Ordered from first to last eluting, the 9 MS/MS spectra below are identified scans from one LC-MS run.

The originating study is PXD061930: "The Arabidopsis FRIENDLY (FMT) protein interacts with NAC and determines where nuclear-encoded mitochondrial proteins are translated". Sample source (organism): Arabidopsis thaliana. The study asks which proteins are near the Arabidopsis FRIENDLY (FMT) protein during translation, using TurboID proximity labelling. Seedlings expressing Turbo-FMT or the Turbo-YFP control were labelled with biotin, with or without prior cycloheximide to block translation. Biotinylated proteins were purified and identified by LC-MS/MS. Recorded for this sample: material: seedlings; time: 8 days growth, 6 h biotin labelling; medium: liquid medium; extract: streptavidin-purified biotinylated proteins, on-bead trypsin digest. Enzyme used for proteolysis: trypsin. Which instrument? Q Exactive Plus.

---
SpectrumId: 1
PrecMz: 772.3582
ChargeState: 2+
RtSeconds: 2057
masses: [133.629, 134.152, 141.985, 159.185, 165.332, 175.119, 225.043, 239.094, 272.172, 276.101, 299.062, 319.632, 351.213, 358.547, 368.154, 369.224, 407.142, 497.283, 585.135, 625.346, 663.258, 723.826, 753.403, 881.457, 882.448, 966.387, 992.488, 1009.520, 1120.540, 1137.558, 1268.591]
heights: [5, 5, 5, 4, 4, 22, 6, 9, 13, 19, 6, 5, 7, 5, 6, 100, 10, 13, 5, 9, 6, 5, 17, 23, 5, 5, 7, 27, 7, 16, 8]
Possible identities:
1) GAM(ox)MQQQQQQPPR, 95%
2) GAMM(ox)QQQQQQPPR, 5%
The site of the modification is ambiguous.
Annotated peaks (top candidate):
- y1, 175.119
- y2, 272.172
- y3, 369.224
- y4, 497.283
- y5, 625.346
- y6, 753.403
- y7, 881.457
- y8, 1009.520
- b3, 276.101
- b4, 407.142
- b6, 663.258
- y3-18, 351.213
- y8-17, 992.488
- y9-17, 1120.540

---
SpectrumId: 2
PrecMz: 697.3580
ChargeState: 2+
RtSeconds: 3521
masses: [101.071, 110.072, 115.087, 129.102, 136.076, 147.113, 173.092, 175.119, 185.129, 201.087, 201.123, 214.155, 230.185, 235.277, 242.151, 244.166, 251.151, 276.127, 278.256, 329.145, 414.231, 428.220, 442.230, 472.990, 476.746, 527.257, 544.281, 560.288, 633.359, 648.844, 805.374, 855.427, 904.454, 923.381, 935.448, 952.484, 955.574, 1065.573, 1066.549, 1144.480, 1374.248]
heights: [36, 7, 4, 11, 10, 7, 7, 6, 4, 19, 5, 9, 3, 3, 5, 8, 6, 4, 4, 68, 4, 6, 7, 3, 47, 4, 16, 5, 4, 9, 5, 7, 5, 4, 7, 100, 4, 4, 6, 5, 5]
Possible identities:
1) AEQIPPVDQPSGR, 99%
Annotated peaks:
- y1, 175.119
- y5, 544.281
- y8, 855.427
- y8^2, 428.220
- y9, 952.484
- y9^2, 476.746
- y10, 1065.573
- b2, 201.087
- b3, 329.145
- b4, 442.230
- y5-17, 527.257
- a2, 173.092
- int. QI-28, 214.155
- int. QI, 242.151
- immonium Q, 101.071

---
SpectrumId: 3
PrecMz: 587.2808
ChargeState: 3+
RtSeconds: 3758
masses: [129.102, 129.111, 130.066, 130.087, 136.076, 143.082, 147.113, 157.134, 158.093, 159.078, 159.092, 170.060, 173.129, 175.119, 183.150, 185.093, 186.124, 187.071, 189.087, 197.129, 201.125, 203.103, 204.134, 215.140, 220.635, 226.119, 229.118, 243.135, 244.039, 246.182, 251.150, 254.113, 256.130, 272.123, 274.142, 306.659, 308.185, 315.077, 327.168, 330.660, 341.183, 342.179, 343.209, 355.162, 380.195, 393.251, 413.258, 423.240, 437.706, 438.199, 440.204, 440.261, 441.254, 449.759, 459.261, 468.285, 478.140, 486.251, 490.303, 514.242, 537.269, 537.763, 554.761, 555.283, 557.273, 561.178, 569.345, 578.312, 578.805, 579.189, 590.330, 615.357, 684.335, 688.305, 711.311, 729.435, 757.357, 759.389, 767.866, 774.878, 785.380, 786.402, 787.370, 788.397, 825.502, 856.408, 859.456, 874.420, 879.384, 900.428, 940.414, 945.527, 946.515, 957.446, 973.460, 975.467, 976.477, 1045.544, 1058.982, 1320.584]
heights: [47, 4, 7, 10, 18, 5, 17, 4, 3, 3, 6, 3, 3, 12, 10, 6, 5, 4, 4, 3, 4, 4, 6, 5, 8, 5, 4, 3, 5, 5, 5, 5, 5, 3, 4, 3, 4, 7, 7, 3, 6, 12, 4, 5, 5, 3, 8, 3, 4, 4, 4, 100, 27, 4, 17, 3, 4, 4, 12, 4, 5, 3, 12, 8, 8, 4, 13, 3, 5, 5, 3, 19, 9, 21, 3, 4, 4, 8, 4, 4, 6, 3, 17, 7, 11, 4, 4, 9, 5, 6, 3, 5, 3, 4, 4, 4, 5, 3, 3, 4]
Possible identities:
1) LGRDDMVSTTEDPPAR, 99%
Annotated peaks:
- y1, 175.119
- y3, 343.209
- y4, 440.261
- y4^2, 220.635
- y5, 555.283
- y6, 684.335
- y7, 785.380
- y9, 973.460
- b5, 557.273
- b6, 688.305
- b7, 787.370
- b8, 874.420
- b8^2, 437.706
- b9, 975.467
- b12, 1320.584
- y1-17, 158.093
- y4-17, 423.240
- y5-18, 537.269
- b8-18, 856.408
- b9-18, 957.446

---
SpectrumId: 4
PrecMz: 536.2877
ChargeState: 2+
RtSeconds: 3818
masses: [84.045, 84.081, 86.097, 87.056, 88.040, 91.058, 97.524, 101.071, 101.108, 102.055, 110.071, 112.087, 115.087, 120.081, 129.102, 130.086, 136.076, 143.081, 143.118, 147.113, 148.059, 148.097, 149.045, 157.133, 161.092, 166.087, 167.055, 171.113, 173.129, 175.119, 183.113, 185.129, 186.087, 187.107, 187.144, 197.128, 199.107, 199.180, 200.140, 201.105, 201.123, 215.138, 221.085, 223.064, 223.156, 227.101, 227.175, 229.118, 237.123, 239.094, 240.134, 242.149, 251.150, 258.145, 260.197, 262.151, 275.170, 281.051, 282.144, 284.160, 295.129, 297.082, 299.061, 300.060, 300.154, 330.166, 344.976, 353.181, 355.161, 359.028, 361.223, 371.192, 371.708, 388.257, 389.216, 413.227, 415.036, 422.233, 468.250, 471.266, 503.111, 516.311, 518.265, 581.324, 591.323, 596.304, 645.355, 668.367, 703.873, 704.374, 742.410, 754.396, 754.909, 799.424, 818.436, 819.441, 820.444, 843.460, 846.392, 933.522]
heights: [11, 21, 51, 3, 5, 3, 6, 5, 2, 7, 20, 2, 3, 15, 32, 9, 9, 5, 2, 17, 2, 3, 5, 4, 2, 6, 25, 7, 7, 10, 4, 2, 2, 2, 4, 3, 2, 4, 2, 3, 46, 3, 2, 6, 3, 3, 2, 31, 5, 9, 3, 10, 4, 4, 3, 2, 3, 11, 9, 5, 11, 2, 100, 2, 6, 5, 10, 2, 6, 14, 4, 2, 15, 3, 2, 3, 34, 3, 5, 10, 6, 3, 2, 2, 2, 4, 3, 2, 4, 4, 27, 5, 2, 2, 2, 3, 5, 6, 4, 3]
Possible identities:
1) DLTPEQLQK, 99%
Annotated peaks:
- y1, 147.113
- y2, 275.170
- y3, 388.257
- y4, 516.311
- y5, 645.355
- y6, 742.410
- y6^2, 371.708
- y7, 843.460
- y7^2, 422.233
- b2, 229.118
- b3, 330.166
- y1-18, 129.102
- y1-17, 130.086
- y2-17, 258.145
- y7-18^2, 413.227
- a1, 88.040
- a2, 201.123
- int. EQL-18, 353.181
- int. PEQ, 355.161
- int. EQL, 371.192
- int. PEQLQ, 596.304
- immonium E-18, 84.045
- immonium K-17, 84.081
- immonium L/I, 86.097
- immonium Q, 101.071
- immonium K, 101.108
- immonium E, 102.055

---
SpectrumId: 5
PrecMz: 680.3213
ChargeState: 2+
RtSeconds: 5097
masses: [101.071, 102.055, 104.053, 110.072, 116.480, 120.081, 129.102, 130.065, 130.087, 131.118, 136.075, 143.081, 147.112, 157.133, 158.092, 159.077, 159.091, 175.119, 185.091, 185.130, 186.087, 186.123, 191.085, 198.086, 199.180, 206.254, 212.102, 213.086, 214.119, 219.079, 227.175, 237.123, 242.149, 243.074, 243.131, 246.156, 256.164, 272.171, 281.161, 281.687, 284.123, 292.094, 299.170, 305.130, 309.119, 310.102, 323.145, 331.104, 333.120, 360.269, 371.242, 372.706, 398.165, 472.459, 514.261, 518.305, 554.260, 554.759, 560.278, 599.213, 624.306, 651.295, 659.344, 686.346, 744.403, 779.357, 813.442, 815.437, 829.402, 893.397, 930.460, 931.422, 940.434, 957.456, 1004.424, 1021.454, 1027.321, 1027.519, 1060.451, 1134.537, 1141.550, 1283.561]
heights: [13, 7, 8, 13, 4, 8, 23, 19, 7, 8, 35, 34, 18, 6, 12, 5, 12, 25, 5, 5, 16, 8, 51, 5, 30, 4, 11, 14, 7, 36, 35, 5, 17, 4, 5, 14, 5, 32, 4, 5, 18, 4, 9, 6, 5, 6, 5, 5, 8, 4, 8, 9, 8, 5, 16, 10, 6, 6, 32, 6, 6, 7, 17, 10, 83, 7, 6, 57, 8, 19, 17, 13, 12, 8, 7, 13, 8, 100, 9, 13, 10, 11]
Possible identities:
1) SMNPDAPEFVPR, 99%
Annotated peaks:
- y1, 175.119
- y2, 272.171
- y3, 371.242
- y4, 518.305
- y6, 744.403
- y6^2, 372.706
- y7, 815.437
- y8, 930.460
- y9, 1027.519
- y9^2, 514.261
- y10, 1141.550
- b2, 219.079
- b3, 333.120
- y1-17, 158.092
- b6-17, 599.213
- a2, 191.085
- a3, 305.130
- int. PD-28, 185.091
- int. NP, 212.102
- int. PD, 213.086
- int. PDA, 284.123
- int. NPDA, 398.165
- immonium E, 102.055
- immonium M, 104.053
- immonium F, 120.081

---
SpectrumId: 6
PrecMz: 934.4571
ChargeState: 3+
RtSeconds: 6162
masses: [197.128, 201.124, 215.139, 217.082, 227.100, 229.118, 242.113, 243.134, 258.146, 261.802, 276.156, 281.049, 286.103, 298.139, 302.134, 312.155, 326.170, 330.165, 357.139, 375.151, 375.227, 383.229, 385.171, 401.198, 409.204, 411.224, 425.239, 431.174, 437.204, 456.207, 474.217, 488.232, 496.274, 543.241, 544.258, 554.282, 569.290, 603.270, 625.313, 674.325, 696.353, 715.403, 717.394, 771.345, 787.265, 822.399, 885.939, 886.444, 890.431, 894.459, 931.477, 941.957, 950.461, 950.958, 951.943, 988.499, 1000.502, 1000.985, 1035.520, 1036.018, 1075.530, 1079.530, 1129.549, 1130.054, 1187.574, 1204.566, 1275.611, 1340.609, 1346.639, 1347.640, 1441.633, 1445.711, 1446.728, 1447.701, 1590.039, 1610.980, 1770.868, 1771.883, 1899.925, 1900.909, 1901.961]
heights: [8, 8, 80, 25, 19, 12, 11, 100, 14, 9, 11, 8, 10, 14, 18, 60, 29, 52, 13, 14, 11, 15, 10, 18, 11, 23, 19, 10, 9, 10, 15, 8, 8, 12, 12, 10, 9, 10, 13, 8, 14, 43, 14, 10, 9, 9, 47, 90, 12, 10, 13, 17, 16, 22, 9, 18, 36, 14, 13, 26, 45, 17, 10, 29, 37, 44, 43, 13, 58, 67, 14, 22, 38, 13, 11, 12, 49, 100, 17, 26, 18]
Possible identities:
1) LESVDTSAVEPEVVAAESGSEPKDVEK, 99%
Annotated peaks:
- y2, 276.156
- y3, 375.227
- y6, 715.403
- y8, 931.477
- y9, 988.499
- y10, 1075.530
- y11, 1204.566
- y12, 1275.611
- y13, 1346.639
- y14, 1445.711
- y17, 1770.868
- y17^2, 885.939
- y18, 1899.925
- y18^2, 950.461
- y20^2, 1035.520
- y22^2, 1129.549
- b2, 243.134
- b3, 330.165
- b5, 544.258
- y2-18, 258.146
- y18-17^2, 941.957
- b3-18, 312.155
- b4-18, 411.224
- a2, 215.139
- int. VE-28, 201.124
- int. ES, 217.082
- int. EP, 227.100
- int. VE, 229.118
- int. SVD, 302.134
- int. VEP, 326.170
- int. DTSA, 375.151
- int. PEVV, 425.239
- int. ESVD, 431.174
- int. PEVVA, 496.274
- int. PKDVE, 569.290
- y17^2 13C, 886.444
- y18^2 13C, 950.958
- y20^2 13C, 1036.018
- y13 13C, 1347.640
- y17 13C, 1771.883

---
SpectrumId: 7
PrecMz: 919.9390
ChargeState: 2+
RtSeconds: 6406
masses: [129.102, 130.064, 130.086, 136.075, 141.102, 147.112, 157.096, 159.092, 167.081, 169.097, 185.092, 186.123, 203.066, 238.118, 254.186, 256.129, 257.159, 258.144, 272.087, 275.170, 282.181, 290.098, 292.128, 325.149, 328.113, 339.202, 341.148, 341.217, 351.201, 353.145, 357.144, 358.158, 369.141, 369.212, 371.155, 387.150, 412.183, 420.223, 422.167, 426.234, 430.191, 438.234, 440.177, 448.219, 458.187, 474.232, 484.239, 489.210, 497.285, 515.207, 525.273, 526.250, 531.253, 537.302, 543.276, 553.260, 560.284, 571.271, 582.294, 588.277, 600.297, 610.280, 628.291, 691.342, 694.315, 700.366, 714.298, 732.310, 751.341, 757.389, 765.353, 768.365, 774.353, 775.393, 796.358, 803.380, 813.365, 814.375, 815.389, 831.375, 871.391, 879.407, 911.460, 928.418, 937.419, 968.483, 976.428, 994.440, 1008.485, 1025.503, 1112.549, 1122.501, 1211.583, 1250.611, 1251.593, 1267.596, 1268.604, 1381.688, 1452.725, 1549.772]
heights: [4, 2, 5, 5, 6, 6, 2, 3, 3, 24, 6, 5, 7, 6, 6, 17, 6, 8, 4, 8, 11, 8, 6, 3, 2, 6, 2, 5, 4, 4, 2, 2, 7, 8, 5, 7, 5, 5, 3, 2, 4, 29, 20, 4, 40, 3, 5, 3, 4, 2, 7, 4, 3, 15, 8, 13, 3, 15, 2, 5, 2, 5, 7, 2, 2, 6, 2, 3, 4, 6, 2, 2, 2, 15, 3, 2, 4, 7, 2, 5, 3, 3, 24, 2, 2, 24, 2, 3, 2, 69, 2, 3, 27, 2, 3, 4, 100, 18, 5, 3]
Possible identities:
1) SDSPAIGWGGPGGYVYQK, 99%
Annotated peaks:
- y1, 147.112
- y2, 275.170
- y3, 438.234
- y4, 537.302
- y5, 700.366
- y6, 757.389
- y8, 911.460
- y9, 968.483
- y10, 1025.503
- y11, 1211.583
- y12, 1268.604
- y13, 1381.688
- y13^2, 691.342
- y14, 1452.725
- y15, 1549.772
- y15^2, 775.393
- b2, 203.066
- b3, 290.098
- b4, 387.150
- b5, 458.187
- b6, 571.271
- b7, 628.291
- b8, 814.375
- b9, 871.391
- b10, 928.418
- y1-18, 129.102
- y1-17, 130.086
- y2-18, 257.159
- y2-17, 258.144
- y3-18, 420.223
- y10-17, 1008.485
- b3-18, 272.087
- b4-18, 369.141
- b5-18, 440.177
- b6-18, 553.260
- b7-18, 610.280
- b8-18, 796.358
- a5, 430.191
- a6, 543.276
- a7, 600.297
- int. PA-28, 141.102
- int. SP-28, 157.096
- int. SP-18, 167.081
- int. PA, 169.097
- int. SP, 185.092
- int. SPA-18, 238.118
- int. SPA, 256.129
- int. PAI, 282.181
- int. YQ, 292.128
- int. PAIG, 339.202
- int. SPAI, 369.212
- int. DSPA, 371.155
- int. PGGYV, 474.232
- immonium Y, 136.075
- immonium W, 159.092

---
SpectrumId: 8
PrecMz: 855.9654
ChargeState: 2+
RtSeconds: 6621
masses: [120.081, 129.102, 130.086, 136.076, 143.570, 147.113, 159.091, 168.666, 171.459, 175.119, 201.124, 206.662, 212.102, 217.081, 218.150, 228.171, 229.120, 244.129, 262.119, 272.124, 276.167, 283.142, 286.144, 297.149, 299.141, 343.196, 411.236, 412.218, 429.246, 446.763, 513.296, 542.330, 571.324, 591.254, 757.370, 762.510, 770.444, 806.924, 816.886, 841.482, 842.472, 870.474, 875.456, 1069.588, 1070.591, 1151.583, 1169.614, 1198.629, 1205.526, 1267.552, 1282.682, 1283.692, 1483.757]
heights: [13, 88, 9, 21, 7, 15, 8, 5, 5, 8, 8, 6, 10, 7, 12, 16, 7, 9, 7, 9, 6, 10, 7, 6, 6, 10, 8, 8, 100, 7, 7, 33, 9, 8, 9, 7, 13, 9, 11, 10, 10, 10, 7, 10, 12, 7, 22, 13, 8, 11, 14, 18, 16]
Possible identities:
1) VKDGLEDLALDIPNAK, 99%
Annotated peaks:
- y1, 147.113
- y2, 218.150
- y4, 429.246
- y5, 542.330
- y7, 770.444
- y8, 841.482
- y10, 1069.588
- y11, 1198.629
- y14, 1483.757
- b2, 228.171
- b3, 343.196
- b5, 513.296
- b7, 757.370
- b8, 870.474
- b11, 1169.614
- b12, 1282.682
- y1-18, 129.102
- y1-17, 130.086
- y2-17, 201.124
- y4-18, 411.236
- y4-17, 412.218
- b11-18, 1151.583
- int. PN, 212.102
- int. DL, 229.120
- int. KD, 244.129
- int. PNA, 283.142
- y10 13C, 1070.591
- b12 13C, 1283.692

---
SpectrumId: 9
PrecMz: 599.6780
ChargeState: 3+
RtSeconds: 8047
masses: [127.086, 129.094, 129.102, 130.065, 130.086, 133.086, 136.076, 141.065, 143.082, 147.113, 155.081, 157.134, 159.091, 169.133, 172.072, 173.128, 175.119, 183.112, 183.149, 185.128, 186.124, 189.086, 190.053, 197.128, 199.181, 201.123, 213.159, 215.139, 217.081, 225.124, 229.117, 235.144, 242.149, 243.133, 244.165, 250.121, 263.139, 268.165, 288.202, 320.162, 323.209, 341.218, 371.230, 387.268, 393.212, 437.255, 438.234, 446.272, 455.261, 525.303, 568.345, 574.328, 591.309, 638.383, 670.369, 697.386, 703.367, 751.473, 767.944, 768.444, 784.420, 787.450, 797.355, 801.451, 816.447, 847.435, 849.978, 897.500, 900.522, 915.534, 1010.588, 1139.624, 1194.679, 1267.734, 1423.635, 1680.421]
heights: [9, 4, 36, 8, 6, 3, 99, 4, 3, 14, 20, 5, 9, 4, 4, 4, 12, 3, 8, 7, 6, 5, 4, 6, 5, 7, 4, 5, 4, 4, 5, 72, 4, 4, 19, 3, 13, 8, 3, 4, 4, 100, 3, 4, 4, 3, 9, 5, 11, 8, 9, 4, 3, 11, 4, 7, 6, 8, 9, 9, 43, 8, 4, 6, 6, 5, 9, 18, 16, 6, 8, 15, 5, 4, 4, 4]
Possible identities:
1) VYGPIKELLSELNPPK, 99%
Annotated peaks:
- y1, 147.113
- y2, 244.165
- y3, 341.218
- y4, 455.261
- y5, 568.345
- y6, 697.386
- y7, 784.420
- y8, 897.500
- y9, 1010.588
- y10, 1139.624
- y11, 1267.734
- y14^2, 767.944
- b2, 263.139
- b3, 320.162
- b8, 900.522
- y1-18, 129.102
- y1-17, 130.086
- y3-18, 323.209
- y4-17, 438.234
- a2, 235.144
- int. GP-28, 127.086
- int. GP, 155.081
- int. LS-28, 173.128
- int. LS-18, 183.112
- int. SE-28, 189.086
- int. LS, 201.123
- int. EL-28, 215.139
- int. SE, 217.081
- int. EL-18, 225.124
- int. EL, 243.133
- int. GPI, 268.165
- int. IKE, 371.230
- immonium Y, 136.076
- y14^2 13C, 768.444